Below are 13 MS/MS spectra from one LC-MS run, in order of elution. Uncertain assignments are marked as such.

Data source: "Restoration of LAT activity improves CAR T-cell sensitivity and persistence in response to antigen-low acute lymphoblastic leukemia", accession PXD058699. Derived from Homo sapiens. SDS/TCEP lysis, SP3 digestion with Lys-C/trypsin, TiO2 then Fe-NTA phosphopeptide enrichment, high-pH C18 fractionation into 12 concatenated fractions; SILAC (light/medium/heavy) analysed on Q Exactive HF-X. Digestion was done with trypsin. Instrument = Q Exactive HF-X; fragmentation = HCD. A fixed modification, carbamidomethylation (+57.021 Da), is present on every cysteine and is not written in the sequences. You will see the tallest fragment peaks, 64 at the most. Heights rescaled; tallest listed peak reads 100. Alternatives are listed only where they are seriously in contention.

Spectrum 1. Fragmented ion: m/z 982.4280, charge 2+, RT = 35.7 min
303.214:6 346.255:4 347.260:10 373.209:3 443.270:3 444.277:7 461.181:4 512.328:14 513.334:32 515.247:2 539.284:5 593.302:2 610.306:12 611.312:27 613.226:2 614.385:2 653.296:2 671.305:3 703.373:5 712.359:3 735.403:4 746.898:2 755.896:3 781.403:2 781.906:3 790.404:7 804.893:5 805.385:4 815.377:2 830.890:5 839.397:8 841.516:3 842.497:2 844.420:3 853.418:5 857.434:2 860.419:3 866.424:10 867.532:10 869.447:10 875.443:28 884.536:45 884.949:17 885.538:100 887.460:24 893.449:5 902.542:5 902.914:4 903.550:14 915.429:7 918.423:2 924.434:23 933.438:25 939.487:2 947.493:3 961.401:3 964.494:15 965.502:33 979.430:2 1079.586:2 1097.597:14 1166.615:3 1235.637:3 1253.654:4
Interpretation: TSS[Phospho]KESS[Phospho]PIPSPTSDRK
Match probability: 0.80
Next best: TSS[Phospho]KES[Phospho]SPIPSPTSDRK (0.10); T[Phospho]SSKESS[Phospho]PIPSPTSDRK (0.05)
From protein: Spectrin beta chain, non-erythrocytic 1 (SPTBN1, Q01082)
Neutral mass: 1962.841 Da
Assigned peaks for the first candidate: y2 (303.214) | b5-H3PO4 (515.247) | b5 (613.226) | y6 (703.373) | y14-H3PO4++ (755.896) | y7 (790.404) | y14++ (804.893) | y15-H3PO4++ (839.397) | y8-H2O (869.447) | y8 (887.460) | prec-H3PO4++ (933.438) | y10-H2O (1079.586) | y10 (1097.597) | y11-H3PO4 (1166.615) | y12-H3PO4 (1253.654)

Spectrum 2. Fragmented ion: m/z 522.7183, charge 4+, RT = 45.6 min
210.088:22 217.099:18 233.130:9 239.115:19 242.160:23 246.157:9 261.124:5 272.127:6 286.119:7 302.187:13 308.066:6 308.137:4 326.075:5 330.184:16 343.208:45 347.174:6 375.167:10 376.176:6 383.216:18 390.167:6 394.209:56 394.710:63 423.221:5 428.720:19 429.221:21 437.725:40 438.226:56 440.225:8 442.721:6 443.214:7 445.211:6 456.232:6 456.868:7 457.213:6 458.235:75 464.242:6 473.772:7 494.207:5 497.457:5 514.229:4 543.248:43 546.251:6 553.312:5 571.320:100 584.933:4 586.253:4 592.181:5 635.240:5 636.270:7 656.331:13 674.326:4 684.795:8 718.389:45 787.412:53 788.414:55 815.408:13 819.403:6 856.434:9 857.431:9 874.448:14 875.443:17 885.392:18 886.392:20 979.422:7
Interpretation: THS[Phospho]GEKPYECYICHAR
Match probability: 0.80
Next best: T[Phospho]HSGEKPYECYICHAR (0.10)
From protein: Transcriptional repressor CTCF (CTCF, P49711)
Neutral mass: 2086.844 Da
Assigned peaks for the first candidate: b2 (239.115) | y2 (246.157) | y4++ (272.127) | b3-H3PO4 (308.137) | y3 (383.216) | y10+++ (456.868) | y15++++ (497.457) | y4 (543.248) | b10-H3PO4++ (586.253) | b5 (592.181) | b10++ (635.240) | y9++ (636.270) | y5 (656.331) | y10++ (684.795) | y6 (819.403) | y7 (979.422)

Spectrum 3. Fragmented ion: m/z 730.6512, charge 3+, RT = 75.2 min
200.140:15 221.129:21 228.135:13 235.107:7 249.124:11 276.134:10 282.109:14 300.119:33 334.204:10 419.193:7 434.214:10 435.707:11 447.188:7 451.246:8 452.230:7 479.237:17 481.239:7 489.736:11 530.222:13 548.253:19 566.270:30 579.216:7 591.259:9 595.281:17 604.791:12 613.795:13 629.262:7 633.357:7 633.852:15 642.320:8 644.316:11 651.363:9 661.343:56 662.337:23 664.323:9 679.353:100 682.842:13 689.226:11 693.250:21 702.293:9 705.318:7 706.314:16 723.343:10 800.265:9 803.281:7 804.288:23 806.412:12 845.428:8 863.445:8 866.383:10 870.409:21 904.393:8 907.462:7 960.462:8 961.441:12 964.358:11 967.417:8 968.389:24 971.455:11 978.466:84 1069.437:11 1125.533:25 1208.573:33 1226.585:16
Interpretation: NLNHSLPSDFTFQNM[Oxidation]NS[Phospho]K
Match probability: 0.99
Modifications: oxidation on M15 and phosphorylation on S17
Monoisotopic mass: 2188.9249 Da
Backbone bonds with an ion: 8 of 17
From protein: Serine/threonine-protein kinase 38 (STK38, Q15208)
Neutral mass: 2188.932 Da
Assigned peaks: a2 (200.140) | internal FT-CO (221.129) | b2 (228.135) | internal FT (249.124) | internal FQ (276.134) | internal PSD-H2O (282.109) | internal PSD (300.119) | internal PSDF (447.188) | b4 (479.237) | b9++ (489.736) | b5-H2O (548.253) | b5 (566.270) | y5-H3PO4 (591.259) | b11-H2O++ (604.791) | b11++ (613.795) | b6-H2O (661.343) | b6 (679.353) | y6-NH3 (800.265) | b8-H2O (845.428) | b8 (863.445) | y7-H3PO4 (866.383) | b9-H2O (960.462) | b9-NH3 (961.441) | y7 (964.358) | b9 (978.466) | b10 (1125.533) | b11-H2O (1208.573) | b11 (1226.585)

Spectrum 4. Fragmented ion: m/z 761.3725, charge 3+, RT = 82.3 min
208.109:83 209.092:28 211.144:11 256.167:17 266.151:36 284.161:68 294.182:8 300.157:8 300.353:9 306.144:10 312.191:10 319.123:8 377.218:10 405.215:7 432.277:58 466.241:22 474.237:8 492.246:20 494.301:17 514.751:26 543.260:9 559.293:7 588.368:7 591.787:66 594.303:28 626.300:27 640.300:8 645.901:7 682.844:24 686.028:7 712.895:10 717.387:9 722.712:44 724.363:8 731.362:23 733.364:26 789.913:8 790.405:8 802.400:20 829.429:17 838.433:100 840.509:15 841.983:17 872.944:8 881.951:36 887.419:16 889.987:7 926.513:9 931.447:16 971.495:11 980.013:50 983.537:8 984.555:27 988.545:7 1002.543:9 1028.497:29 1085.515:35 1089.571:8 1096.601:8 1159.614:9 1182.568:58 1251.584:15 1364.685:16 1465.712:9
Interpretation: QPPVSPLTLS[Phospho]PGPEAHQGFSR
Match probability: 0.99
Modifications: phosphorylation on S10
Monoisotopic mass: 2281.0892 Da
Backbone bonds with an ion: 9 of 20
From protein: CREB-regulated transcription coactivator 3 (CRTC3, Q6UUV7)
Neutral mass: 2281.096 Da
Assigned peaks: b2-H2O (208.109) | b2-NH3 (209.092) | internal PL (211.144) | internal PVS-H2O (266.151) | internal PVS (284.161) | internal PPV (294.182) | b3-NH3 (306.144) | internal PLT (312.191) | b4-NH3 (405.215) | y4 (466.241) | b5-NH3 (492.246) | internal PVSPL (494.301) | y9++ (514.751) | y10++ (543.260) | y11++ (591.787) | y5 (594.303) | y12-H3PO4++ (626.300) | y13-H3PO4++ (682.844) | y6 (731.362) | y14-H3PO4++ (733.364) | y15-H3PO4++ (789.913) | y7 (802.400) | y16-H3PO4++ (838.433) | y17-H3PO4++ (881.951) | y16++ (887.419) | y8 (931.447) | y19-H3PO4++ (980.013) | y9 (1028.497) | y10 (1085.515) | y11 (1182.568) | y12-H3PO4 (1251.584) | y13-H3PO4 (1364.685) | y14-H3PO4 (1465.712)

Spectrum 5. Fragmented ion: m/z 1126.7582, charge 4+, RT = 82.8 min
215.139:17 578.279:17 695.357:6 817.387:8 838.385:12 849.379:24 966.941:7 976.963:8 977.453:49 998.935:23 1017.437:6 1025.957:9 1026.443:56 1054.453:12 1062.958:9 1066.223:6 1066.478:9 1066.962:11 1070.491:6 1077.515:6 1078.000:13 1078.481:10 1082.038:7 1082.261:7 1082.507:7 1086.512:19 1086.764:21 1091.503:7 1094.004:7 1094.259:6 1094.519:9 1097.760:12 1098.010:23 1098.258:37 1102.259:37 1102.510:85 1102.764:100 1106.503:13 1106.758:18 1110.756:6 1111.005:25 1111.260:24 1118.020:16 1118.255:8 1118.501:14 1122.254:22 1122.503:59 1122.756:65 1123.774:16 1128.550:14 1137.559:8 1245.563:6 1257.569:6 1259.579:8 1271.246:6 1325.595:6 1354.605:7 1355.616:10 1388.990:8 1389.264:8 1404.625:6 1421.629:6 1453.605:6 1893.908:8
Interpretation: ELSNSVSTYRPFGLGSES[Phospho]PYKQPSDGMERPSSLM[Oxidation]DSSQEK
Match probability: 0.30
Next best: ELSNSVSTYRPFGLGSES[Phospho]PYKQPSDGM[Oxidation]ERPSSLMDSSQEK (0.10); ELSNSVSTYRPFGLGSESPY[Phospho]KQPSDGM[Oxidation]ERPSSLMDSSQEK (0.05)
Neutral mass: 4503.004 Da
Assigned peaks for the first candidate: a2 (215.139) | y5 (578.279) | y22+++ (838.385) | y15++ (849.379) | y18-CH4SO++ (966.941) | y18++ (998.935) | y19-NH3++ (1054.453) | y19++ (1062.958) | y38++++ (1066.223) | y38++++ M+1 (1066.478) | b20-H3PO4++ (1077.515) | prec-H3PO4++++ (1102.259) | prec-H3PO4++++ M+1 (1102.510) | prec-H3PO4++++ M+2 (1102.764) | prec-CH4SO++++ (1110.756) | prec-CH4SO++++ M+1 (1111.005) | prec-CH4SO++++ M+2 (1111.260) | y20-H2O++ (1118.020) | y20-NH3++ (1118.501) | prec-H2O++++ (1122.254) | prec-NH3++++ (1122.503) | prec-NH3++++ M+1 (1122.756) | b10 (1137.559) | b22-H2O++ (1245.563) | b34+++ (1271.246) | b18-H3PO4 (1893.908)

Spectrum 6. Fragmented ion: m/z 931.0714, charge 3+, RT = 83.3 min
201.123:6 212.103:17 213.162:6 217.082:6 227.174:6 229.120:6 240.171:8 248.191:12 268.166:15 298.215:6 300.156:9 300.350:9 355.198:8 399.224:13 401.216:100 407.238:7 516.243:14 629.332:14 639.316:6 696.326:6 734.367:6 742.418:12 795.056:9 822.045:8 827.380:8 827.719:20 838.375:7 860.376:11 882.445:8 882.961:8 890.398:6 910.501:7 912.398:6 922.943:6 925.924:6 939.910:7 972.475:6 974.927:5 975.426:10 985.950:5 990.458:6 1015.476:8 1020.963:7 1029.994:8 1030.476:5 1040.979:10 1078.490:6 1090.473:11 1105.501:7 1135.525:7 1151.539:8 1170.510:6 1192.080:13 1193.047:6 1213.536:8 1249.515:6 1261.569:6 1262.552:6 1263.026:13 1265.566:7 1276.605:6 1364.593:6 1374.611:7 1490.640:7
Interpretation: GPLSEETEASDSVDGGHDS[Phospho]VILDPER
Match probability: 0.90
Modifications: phosphorylation on S19
Monoisotopic mass: 2790.1869 Da
Backbone bonds with an ion: 9 of 25
From protein: Serine/threonine-protein kinase Nek3 (NEK3, P51956)
Neutral mass: 2790.192 Da
Assigned peaks: internal LS (201.123) | internal VI (213.162) | internal SE (217.082) | internal IL (227.174) | internal LD (229.120) | a3 (240.171) | b3 (268.166) | b4 (355.198) | y3 (401.216) | y4 (516.243) | y5 (629.332) | b7-H2O (696.326) | y6 (742.418) | y15++ (838.375) | y8-H3PO4 (910.501) | y18-H3PO4++ (925.924) | y18++ (974.927) | y18++ M+1 (975.426) | y8-H2O (990.458) | y20-H3PO4++ (1040.979) | y9-H2O (1105.501) | y23-H3PO4++ (1213.536) | y12 (1374.611)

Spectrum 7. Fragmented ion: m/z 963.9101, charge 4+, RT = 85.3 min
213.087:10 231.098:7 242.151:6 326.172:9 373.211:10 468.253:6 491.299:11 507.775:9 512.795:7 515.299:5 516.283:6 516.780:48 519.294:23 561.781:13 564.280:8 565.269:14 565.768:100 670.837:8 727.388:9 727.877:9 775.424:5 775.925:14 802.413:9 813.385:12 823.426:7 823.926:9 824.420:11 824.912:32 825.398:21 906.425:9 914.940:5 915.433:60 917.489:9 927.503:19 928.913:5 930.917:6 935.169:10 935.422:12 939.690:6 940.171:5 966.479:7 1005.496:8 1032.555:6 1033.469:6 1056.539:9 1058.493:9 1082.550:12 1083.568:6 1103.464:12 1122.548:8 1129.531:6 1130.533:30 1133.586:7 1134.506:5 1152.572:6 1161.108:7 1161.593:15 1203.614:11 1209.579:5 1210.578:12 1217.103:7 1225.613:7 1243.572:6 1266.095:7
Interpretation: ANTS[Phospho]GDFEKDDDAYKTEDSDDIHFEPVVQMPEK
Match probability: 0.40
Next best: ANTSGDFEKDDDAY[Phospho]KTEDSDDIHFEPVVQMPEK (0.30); ANT[Phospho]SGDFEKDDDAYKTEDSDDIHFEPVVQMPEK (0.15)
Neutral mass: 3851.611 Da
Assigned peaks for the first candidate: y3 (373.211) | y11++ (670.837) | y12++ (727.388) | y8 (927.503) | y9 (1056.539) | y18++ (1058.493) | y19++ (1122.548) | y10 (1203.614)

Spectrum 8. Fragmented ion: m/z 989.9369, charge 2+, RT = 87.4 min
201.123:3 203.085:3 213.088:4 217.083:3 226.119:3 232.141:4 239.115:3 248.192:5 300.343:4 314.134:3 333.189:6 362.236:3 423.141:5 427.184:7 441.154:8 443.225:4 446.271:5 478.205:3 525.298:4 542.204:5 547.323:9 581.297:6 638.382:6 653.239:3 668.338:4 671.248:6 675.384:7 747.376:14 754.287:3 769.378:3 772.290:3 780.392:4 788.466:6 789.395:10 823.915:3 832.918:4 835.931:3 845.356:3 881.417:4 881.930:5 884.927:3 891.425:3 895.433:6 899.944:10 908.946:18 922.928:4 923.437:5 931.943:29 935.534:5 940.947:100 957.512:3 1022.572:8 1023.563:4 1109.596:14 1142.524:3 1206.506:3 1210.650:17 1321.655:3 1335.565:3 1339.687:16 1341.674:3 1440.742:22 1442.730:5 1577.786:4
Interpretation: M[Oxidation]S[Phospho]SHTETSSFLQTLTGR
Match probability: 0.65
Next best: M[Oxidation]SS[Phospho]HTETSSFLQTLTGR (0.35)
From protein: Dedicator of cytokinesis protein 7 (DOCK7, Q96N67)
Neutral mass: 1977.859 Da
Assigned peaks for the first candidate: y2 (232.141) | internal HT (239.115) | y3 (333.189) | b4-H3PO4 (441.154) | y4 (446.271) | b5-H3PO4 (542.204) | y5 (547.323) | b6-H3PO4 (671.248) | y6 (675.384) | b7-H3PO4 (772.290) | y14-H2O++ (780.392) | y7 (788.466) | y14++ (789.395) | y15-H2O++ (823.915) | y15++ (832.918) | y8 (935.534) | prec-H3PO4++ (940.947) | y9 (1022.572) | y10 (1109.596) | b11-H3PO4 (1206.506) | y11 (1210.650) | y12 (1339.687) | y13 (1440.742) | y14 (1577.786)

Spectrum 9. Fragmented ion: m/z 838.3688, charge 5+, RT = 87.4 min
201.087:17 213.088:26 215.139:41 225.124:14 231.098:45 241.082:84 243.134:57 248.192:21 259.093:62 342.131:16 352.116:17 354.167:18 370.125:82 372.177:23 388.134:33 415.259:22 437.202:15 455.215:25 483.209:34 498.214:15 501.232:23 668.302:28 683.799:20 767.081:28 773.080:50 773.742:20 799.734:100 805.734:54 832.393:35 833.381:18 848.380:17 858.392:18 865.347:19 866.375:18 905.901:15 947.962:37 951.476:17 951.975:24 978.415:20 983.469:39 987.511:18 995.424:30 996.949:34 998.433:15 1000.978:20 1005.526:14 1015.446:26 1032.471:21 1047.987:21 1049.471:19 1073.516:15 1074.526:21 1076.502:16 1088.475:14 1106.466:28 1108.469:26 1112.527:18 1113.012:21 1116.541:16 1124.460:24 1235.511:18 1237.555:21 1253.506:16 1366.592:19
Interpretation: EEELEETGNQHNDVEIEEAGEEEEKEIAIVHS[Phospho]DAEK
Match probability: 0.90
Modifications: phosphorylation on S32
Monoisotopic mass: 4186.7863 Da
Backbone bonds with an ion: 8 of 35
From protein: Pinin (PNN, Q9H307)
Neutral mass: 4186.808 Da
Assigned peaks: a2 (231.098) | b2-H2O (241.082) | b2 (259.093) | internal EEL-H2O (354.167) | b3-H2O (370.125) | internal EEL (372.177) | b3 (388.134) | b4-H2O (483.209) | y6-H3PO4 (668.302) | y7 (865.347) | y17-H3PO4++ (947.962) | y9-H3PO4 (951.476) | y8 (978.415) | y18-H3PO4++ (983.469) | y17++ (996.949) | b17++ (998.433) | y18++ (1032.471) | y19-H3PO4++ (1047.987) | y9 (1049.471) | y19-NH3++ (1088.475) | b29+++ (1108.469) | y20-H3PO4++ (1112.527)

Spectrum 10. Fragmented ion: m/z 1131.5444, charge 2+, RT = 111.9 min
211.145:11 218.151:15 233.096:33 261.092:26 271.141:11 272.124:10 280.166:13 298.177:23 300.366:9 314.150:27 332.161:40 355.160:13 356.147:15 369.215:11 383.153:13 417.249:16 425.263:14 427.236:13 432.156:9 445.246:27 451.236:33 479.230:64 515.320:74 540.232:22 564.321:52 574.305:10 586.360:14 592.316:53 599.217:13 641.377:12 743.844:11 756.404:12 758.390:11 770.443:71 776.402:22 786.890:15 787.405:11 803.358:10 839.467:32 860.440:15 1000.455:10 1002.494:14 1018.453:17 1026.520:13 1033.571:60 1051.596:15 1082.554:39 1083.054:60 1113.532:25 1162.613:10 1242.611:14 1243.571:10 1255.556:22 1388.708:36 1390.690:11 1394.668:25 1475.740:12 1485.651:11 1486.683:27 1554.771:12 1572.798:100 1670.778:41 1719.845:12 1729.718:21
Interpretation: IPSFFPSPEEPPS[Phospho]PSAPSIAK
Match probability: 0.99
Modifications: phosphorylation on S13
Monoisotopic mass: 2261.0657 Da
Backbone bonds with an ion: 10 of 20
From protein: A-kinase anchor protein 13 (AKAP13, Q12802)
Neutral mass: 2261.074 Da
Assigned peaks: b2 (211.145) | y2 (218.151) | b3-H2O (280.166) | b3 (298.177) | internal PSF-H2O (314.150) | internal PSF (332.161) | internal PEE (356.147) | internal APSI (369.215) | a4 (417.249) | b4-H2O (427.236) | b4 (445.246) | internal PSFF (479.230) | y5 (515.320) | internal PSPEE (540.232) | a5 (564.321) | b5-H2O (574.305) | y6 (586.360) | b5 (592.316) | y14++ (743.844) | b7-H2O (758.390) | y8 (770.443) | b7 (776.402) | y16-H3PO4++ (786.890) | y9-H3PO4 (839.467) | y17-H3PO4++ (860.440) | b9 (1002.494) | y11-H3PO4 (1033.571) | prec-H3PO4++ (1082.554) | prec-H3PO4++ M+1 (1083.054) | b10-H2O (1113.532) | y12-H3PO4 (1162.613) | y12-NH3 (1243.571) | y14-H3PO4 (1388.708) | b13-H3PO4 (1394.668) | y15-H3PO4 (1475.740) | y14 (1486.683) | y16-H3PO4 (1572.798) | y16 (1670.778) | y17-H3PO4 (1719.845)

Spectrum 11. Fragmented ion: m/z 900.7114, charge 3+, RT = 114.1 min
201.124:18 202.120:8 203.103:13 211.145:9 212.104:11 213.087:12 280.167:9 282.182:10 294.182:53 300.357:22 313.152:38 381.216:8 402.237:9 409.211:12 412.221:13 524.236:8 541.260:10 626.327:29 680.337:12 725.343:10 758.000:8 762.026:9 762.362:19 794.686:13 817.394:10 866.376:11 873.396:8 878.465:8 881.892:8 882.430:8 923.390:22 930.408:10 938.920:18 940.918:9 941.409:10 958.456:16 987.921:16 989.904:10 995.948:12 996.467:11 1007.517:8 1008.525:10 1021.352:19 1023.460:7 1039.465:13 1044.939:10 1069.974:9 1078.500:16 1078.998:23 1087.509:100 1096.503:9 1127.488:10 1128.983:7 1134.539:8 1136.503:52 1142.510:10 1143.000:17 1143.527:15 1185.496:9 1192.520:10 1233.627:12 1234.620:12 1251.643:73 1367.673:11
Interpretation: TTQPSINES[Phospho]ES[Phospho]DPFEVVRDDFK
Match probability: 0.98
Modifications: phosphorylation on S9 and phosphorylation on S11
Monoisotopic mass: 2699.1041 Da
Backbone bonds with an ion: 9 of 21
From protein: Nucleolar protein 8 (NOL8, Q76FK4)
Neutral mass: 2699.112 Da
Assigned peaks: b2 (203.103) | y2 (294.182) | b3-H2O (313.152) | y3 (409.211) | internal PSIN (412.221) | y4 (524.236) | internal PSINE (541.260) | y10++ (626.327) | y5 (680.337) | b7-NH3 (725.343) | y14-H3PO4++ (866.376) | y7 (878.465) | y16-H3PO4++ (987.921) | y8 (1007.517) | y8 M+1 (1008.525) | y19-H3PO4++ (1136.503) | y19++ (1185.496) | y10-H2O (1233.627) | y10-NH3 (1234.620) | y10 (1251.643)

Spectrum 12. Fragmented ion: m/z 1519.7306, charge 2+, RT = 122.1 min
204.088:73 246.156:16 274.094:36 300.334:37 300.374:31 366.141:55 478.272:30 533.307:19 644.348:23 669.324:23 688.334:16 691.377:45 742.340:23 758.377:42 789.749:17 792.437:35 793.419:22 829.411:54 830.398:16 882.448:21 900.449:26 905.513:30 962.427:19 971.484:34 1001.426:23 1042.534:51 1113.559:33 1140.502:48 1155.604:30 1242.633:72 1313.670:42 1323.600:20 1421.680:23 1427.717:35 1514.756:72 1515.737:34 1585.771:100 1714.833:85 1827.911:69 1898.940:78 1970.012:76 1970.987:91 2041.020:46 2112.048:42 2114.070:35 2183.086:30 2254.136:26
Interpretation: SGTIS[Phospho]TSAAAAAAALEASNASSYLTSASSLAR
Match probability: 0.40
Next best: S[Phospho]GTISTSAAAAAAALEASNASSYLTSASSLAR (0.25); SGT[Phospho]ISTSAAAAAAALEASNASSYLTSASSLAR (0.15); SGTISTS[Phospho]AAAAAAALEASNASSYLTSASSLAR (0.10)
From protein: E3 ubiquitin-protein ligase UBR5 (UBR5, O95071)
Neutral mass: 3037.447 Da
Assigned peaks for the first candidate: y2 (246.156) | y5 (533.307) | y7 (691.377) | b9-H3PO4 (758.377) | b10-H3PO4 (829.411) | b11-H3PO4 (900.449) | y9 (905.513) | b12-H3PO4 (971.484) | b13-H3PO4 (1042.534) | b14-H3PO4 (1113.559) | b13 (1140.502) | y11 (1155.604) | y12 (1242.633) | y13 (1313.670) | y14 (1427.717) | y15 (1514.756) | y16 (1585.771) | y17 (1714.833) | y18 (1827.911) | y19 (1898.940) | y20 (1970.012) | y21 (2041.020) | y22 (2112.048) | y23 (2183.086) | y24 (2254.136)

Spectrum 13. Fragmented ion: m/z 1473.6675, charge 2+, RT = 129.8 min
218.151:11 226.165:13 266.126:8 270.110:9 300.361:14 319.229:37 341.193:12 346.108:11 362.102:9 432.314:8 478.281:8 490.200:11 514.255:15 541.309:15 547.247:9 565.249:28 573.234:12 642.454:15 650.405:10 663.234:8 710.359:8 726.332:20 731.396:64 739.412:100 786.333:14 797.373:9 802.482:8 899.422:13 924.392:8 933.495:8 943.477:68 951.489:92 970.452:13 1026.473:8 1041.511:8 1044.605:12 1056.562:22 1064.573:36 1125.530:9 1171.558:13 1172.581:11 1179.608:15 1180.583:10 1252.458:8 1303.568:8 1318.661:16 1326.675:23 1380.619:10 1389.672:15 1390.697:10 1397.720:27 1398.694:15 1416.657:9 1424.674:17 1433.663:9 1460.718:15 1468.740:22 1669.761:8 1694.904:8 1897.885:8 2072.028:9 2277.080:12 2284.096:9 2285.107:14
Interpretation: [Acetyl]-GDM[Oxidation]KT[Phospho]PDFDDLLAAFDIPDPTSLDAK
Match probability: 0.90
Modifications: acetylation on the N-terminus, oxidation on M3 and phosphorylation on T5
Monoisotopic mass: 2945.2930 Da
Backbone bonds with an ion: 8 of 25
From protein: Zinc finger protein 592 (ZNF592, Q92610)
Neutral mass: 2945.320 Da
Assigned peaks: y2 (218.151) | b3 (362.102) | b4 (490.200) | internal PTSLD (514.255) | b5-H3PO4 (573.234) | y7 (731.396) | y9 (943.477) | y10 (1056.562) | y12 (1318.661) | prec-H3PO4++ (1424.674) | y14 (1460.718)